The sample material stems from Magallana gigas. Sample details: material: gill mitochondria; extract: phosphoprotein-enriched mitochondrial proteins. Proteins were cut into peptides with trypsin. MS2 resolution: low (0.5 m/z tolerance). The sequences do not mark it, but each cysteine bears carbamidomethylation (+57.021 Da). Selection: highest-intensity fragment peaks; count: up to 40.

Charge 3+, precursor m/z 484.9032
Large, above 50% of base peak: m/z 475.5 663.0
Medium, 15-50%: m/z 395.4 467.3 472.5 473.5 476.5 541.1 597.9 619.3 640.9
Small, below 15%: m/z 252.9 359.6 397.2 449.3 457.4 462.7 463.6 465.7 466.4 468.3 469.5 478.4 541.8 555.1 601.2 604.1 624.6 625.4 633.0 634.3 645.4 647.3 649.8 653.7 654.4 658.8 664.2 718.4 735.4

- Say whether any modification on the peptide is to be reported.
  No, there is none to report.

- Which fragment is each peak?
  y4^2+ at 252.9; y5 +D at 619.3; y6 +V at 718.4; y7^2+ +A at 395.4; y9^2+ +YE at 541.1; y11^2+ +AD at 634.3; y12^2+ +G at 663.0; b7 at 735.4; b9^2+ +VD at 475.5; b9-H2O^2+ at 466.4; b12^2+ or y12-H2O^2+ at 653.7

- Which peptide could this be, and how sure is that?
  * KGADYEAVDKNDK, high, 99%

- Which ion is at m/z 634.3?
  mz=634.3; ion=y11^2+; description=the last 11 residues (ADYEAVDKNDK), charge 2+

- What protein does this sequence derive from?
  Ion transport domain-containing protein (A0A8W8JLH0), residues 448 to 460; the same sequence is also encoded elsewhere (other genes: 1).

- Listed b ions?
  b7 and b9.